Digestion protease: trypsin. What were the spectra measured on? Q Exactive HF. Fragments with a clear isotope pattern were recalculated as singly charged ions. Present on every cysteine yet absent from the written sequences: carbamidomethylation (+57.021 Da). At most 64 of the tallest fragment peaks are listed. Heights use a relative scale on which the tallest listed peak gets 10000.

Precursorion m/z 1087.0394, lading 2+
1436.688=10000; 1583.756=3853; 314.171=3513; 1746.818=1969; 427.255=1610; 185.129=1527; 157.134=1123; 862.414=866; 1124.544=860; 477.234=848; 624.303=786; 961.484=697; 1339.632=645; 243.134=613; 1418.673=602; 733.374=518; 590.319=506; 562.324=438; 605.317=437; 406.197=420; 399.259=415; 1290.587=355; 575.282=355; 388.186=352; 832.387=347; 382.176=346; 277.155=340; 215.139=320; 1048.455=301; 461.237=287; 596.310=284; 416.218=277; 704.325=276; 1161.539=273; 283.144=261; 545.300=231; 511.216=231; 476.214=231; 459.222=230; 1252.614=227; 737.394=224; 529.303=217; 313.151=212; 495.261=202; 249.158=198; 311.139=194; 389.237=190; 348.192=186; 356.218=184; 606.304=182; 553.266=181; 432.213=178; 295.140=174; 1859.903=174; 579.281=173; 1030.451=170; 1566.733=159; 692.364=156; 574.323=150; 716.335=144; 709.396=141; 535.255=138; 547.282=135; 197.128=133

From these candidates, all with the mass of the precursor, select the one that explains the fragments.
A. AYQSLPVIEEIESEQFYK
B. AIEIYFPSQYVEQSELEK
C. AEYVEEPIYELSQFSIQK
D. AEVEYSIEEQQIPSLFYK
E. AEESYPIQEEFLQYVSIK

B, sequence AIEIYFPSQYVEQSELEK. b and y ions matched to peaks: 0 for A, 17 for B, 0 for C, 0 for D and 1 for E.

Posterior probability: 99%
Peak annotations: 157.134 (a2+); 185.129 (b2+); 215.139 (int. IE-CO); 243.134 (int. IE); 249.158 (int. IY-CO); 277.155 (int. IY); 283.144 (int. YF-CO); 295.140 (int. PSQ-H2O); 311.139 (int. YF); 313.151 (int. PSQ); 314.171 (b3+); 356.218 (int. IEI); 388.186 (int. EIY-H2O); 389.237 (y3+); 399.259 (a4+); 406.197 (int. EIY); 427.255 (b4+); 476.214 (int. PSQY); 553.266 (int. EIYF); 562.324 (a5+); 575.282 (int. PSQYV); 590.319 (b5+); 605.317 (y5+); 704.325 (int. PSQYVE); 709.396 (a6+); 733.374 (y6+); 737.394 (b6+); 862.414 (y7+); 961.484 (y8+); 1124.544 (y9+); 1252.614 (y10+); 1339.632 (y11+); 1418.673 (y12-H2O+); 1436.688 (y12+); 1566.733 (y13-NH3+); 1583.756 (y13+); 1746.818 (y14+); 1859.903 (y15+)